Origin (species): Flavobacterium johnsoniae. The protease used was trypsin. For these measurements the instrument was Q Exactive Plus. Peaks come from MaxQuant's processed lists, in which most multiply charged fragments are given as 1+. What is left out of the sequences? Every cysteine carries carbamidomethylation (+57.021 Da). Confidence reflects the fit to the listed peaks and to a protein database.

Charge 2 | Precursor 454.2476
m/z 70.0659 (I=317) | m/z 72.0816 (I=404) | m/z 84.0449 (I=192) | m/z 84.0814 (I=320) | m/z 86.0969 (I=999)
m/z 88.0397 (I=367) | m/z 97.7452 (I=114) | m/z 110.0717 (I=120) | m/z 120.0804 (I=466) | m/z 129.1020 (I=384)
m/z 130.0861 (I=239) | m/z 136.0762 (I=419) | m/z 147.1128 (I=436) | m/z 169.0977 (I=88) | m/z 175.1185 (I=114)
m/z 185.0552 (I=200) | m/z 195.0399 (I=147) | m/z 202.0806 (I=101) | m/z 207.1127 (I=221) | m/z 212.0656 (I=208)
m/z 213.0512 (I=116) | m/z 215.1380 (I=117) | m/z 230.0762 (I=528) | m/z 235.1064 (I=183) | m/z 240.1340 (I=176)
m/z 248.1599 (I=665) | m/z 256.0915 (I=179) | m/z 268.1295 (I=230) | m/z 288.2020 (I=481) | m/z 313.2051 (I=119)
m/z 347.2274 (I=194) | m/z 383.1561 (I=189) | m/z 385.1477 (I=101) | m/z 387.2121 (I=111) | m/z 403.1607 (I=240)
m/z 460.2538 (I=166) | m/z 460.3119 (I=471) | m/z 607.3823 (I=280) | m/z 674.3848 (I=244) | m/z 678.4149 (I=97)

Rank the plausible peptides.
DNAFLVTK, 99%

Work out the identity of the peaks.
immonium V at 72.0816, immonium K-17 at 84.0814, immonium L/I at 86.0969, a1 at 88.0397, immonium F at 120.0804, y1-18 at 129.1020, y1-17 at 130.0861, y1 at 147.1128, a2 at 202.0806, b2-18 at 212.0656, b2-17 at 213.0512, b2 at 230.0762, y2 at 248.1599, y3 at 347.2274, y4 at 460.3119, y5 at 607.3823, y6 at 678.4149

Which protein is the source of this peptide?
DUF4468 domain-containing protein (BKM63_03405, A0A1J7BXA1), residues 84 to 91; it is shared, with other genes numbering 1.

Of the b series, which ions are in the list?
b2.

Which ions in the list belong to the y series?
y1, y2, y3, y4, y5 and y6.

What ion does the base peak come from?
You are looking at immonium L/I at m/z 86.0969, which corresponds to the immonium ion of leucine or isoleucine.